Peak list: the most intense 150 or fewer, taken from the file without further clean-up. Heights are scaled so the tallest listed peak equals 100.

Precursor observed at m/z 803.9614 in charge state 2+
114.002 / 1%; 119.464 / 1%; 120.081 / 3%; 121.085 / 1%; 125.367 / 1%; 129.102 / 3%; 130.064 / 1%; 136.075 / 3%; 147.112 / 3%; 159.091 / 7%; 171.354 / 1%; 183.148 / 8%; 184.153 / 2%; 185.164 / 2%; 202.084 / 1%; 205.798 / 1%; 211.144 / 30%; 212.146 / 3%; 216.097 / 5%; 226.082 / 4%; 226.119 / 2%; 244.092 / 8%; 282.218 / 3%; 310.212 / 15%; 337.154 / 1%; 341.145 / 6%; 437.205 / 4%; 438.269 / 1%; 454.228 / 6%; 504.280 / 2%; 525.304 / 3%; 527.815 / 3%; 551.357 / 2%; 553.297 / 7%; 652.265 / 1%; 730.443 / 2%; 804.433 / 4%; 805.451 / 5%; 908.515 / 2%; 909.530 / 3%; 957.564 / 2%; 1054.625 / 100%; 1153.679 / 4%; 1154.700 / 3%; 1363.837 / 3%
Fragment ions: 147.112 = y1 +K, 504.280 = y5, 730.443 = y7 +LL, 957.564 = y10 +GAV, 1054.625 = y11 +P, 527.815 = y11^2+, 1363.837 = y14 +PLV, 244.092 = b2 +NE, 341.145 = b3 +P, 454.228 = b4 +L, 553.297 = b5 +V, 129.102 = y1-H2O, 226.082 = b2-H2O, 437.205 = b4-NH3, 216.097 = a2, 525.304 = a5, 183.148 = internal PL-CO, 211.144 = internal PL, 226.119 = internal PGA, 310.212 = internal PLV, 438.269 = internal PGAVL, 551.357 = internal PGAVLL, 184.153 = internal PL-CO M+1, 212.146 = internal PL M+1
Best hit: NEPLVPGAVLLSGNVK - secure, 99%
Modified residues: none
Monoisotopic mass: 1605.9090 Da
Matched intensity: 82%
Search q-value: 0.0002
Observed mass: 1605.908 Da

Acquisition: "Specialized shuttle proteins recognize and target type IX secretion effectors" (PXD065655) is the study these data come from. Taxon: Flavobacterium johnsoniae. Sample details: strain: CJ1827 (streptomycin-resistant derivative of ATCC 17061); material: cell lysate; medium: Casitone Yeast Extract (CYE); extract: anti-GFP co-immunoprecipitation after DSSO cross-linking. Proteins were proteolysed with trypsin. Run on Q Exactive Plus. Multiply charged fragments may be listed at their singly charged m/z, since the data were charge-deconvoluted.